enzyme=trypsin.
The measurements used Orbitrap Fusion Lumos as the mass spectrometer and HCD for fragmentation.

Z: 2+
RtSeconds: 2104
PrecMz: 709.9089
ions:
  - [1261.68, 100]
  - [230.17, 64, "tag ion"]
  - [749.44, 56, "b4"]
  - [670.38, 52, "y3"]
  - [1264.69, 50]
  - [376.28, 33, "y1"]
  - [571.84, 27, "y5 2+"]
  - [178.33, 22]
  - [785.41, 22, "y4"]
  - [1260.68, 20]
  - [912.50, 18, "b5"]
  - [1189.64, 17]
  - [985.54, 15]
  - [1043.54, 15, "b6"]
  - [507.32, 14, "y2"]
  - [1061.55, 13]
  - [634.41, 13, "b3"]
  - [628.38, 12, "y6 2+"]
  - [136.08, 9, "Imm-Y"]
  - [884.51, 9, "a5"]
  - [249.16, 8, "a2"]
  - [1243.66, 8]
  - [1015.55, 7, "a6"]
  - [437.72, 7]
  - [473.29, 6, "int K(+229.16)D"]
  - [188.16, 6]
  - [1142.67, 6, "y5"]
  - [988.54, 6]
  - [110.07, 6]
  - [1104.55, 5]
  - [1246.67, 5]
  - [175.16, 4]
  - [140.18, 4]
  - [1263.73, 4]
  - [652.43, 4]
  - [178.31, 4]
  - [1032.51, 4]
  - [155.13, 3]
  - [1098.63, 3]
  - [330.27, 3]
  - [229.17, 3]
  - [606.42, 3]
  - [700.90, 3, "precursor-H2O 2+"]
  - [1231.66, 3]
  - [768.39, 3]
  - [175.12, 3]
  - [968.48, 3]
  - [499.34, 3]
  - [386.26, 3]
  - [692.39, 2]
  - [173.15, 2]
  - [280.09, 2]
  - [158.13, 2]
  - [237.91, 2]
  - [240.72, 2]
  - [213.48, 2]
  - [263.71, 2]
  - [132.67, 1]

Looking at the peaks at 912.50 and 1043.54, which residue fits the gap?
The spacing of 131.04 matches methionine (M), whose residue mass is 131.04.

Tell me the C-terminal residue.
The residue is lysine (K).

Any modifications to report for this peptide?
Yes; a TMT 6/10/11-plex tag on K3 and a TMT 6/10/11-plex tag on K7.

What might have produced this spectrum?
YIK(+229.16)DYMK(+229.16), probability 0.99